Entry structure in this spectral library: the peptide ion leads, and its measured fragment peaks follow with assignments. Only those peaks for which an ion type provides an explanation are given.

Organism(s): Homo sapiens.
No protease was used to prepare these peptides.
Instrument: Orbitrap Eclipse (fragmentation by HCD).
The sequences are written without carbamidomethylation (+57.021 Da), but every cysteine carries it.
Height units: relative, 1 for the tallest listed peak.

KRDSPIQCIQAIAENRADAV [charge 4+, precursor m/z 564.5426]
BEGIN PEAKS
189.122;0.07 "y2"
402.178;0.05 "int. IQC"
404.719;0.04 "b7-NH3^2+"
409.550;0.06 "b10^3+"
413.233;0.09 "b7^2+"
433.222;0.06 "b11^3+"
457.211;0.06 "int. NRAD"
471.235;0.04 "y9-NH3^2+"
484.730;0.04 "b8-NH3^2+"
493.245;0.23 "b8^2+"
549.788;0.26 "b9^2+"
605.312;0.04 "b10-NH3^2+"
613.815;0.34 "b10^2+"
640.321;0.07 "b11-H2O^2+"
640.823;0.12 "b11-NH3^2+"
645.330;0.22 "y6"
649.334;0.76 "b11^2+"
689.680;0.20 "b18^3+"
705.879;0.16 "b12^2+"
713.362;0.11 "b19^3+"
741.392;0.07 "b13^2+"
756.362;0.05 "y7-H2O"
774.369;0.33 "y7"
825.448;0.10 "b7"
827.398;0.09 "y8-H2O"
828.385;0.05 "y8-NH3"
845.405;1.00 "y8"
958.494;0.11 "y9"
1029.522;0.10 "y10"
END PEAKS
Conf.: 99%

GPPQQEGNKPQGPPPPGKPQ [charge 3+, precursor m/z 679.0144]
BEGIN PEAKS
127.085;0.74 "a2"
130.049;0.07 "y1-NH3"
147.075;0.22 "y1"
155.080;0.49 "b2"
195.111;0.07 "int. PP"
226.118;0.23 "y2-H2O"
227.105;0.06 "y2-NH3"
244.128;1.00 "y2"
252.134;0.14 "b3"
283.174;0.13 "int. PGK"
409.230;0.13 "y8^2+"
477.279;0.25 "int. PPPGK"
508.259;0.09 "b5"
526.294;0.15 "y5"
623.352;0.33 "y6"
627.661;0.08 "y18^3+"
660.007;0.08 "y19^3+"
699.878;0.09 "y14^2+"
720.406;0.32 "y7"
764.396;0.11 "y15^2+"
817.463;0.16 "y8"
819.424;0.12 "y16-H2O^2+"
819.919;0.19 "y16-NH3^2+"
828.431;0.07 "y16^2+"
874.474;0.13 "y9"
883.957;0.06 "y17-NH3^2+"
892.453;0.07 "y17^2+"
940.987;0.72 "y18^2+"
1099.589;0.22 "y11"
1161.574;0.08 "b11"
1637.847;0.06 "y16-H2O"
END PEAKS
Conf.: 99%